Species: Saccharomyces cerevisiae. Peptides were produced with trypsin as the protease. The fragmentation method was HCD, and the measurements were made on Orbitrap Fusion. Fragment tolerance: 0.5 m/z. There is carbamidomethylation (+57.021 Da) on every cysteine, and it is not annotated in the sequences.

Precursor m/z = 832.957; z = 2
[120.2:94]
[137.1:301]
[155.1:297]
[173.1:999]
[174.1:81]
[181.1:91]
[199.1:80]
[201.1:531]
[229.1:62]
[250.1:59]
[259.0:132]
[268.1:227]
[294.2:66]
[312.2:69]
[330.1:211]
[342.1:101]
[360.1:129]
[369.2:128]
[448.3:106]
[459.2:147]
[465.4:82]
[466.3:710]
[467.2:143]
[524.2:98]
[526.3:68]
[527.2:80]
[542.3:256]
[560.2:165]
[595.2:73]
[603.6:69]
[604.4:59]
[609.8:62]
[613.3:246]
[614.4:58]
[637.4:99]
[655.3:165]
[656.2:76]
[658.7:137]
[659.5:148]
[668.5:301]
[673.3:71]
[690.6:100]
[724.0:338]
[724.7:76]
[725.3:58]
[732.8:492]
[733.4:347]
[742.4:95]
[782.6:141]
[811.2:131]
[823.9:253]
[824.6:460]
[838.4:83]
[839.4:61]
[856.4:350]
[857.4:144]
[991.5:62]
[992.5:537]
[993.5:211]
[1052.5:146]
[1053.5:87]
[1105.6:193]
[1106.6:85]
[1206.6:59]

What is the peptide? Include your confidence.
1. TVEETIK(+8)NEFPTLK(+8) (0.99)

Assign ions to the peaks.
173.1 (a2+), 466.3 (y4+), 992.5 (y8+), 201.1 (b2+), 732.8 (y12++), 856.4 (y7+), 724.0 (y12-H2O++), 137.1 (y1-H2O+), 668.5 (y11++), 155.1 (y1+), 542.3 (b5-H2O+), 823.9 (precursor-H2O++), 613.3 (y5+), 268.1 (y2+), 993.5 (y8+ M+1), 330.1 (b3+), 1105.6 (y9+), 560.2 (b5+), 655.3 (b6-H2O+), 659.5 (y11-H2O++), 459.2 (b4+), 1052.5 (b9+), 857.4 (y7+ M+1), 467.2 (y4+ M+1), 782.6 (y13++), 369.2 (y3+), 448.3 (y4-H2O+), 742.4 (y6+), 120.2 (imm. F), 1053.5 (b9+ M+1), 1106.6 (y9+ M+1), 838.4 (y7-H2O+), 673.3 (b6+), 312.2 (b3-H2O+), 250.1 (y2-H2O+), 1206.6 (y10+), 614.4 (y5+ M+1), 725.3 (y6-NH3+)

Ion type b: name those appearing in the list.
b2, b3, b4, b5, b6 and b9.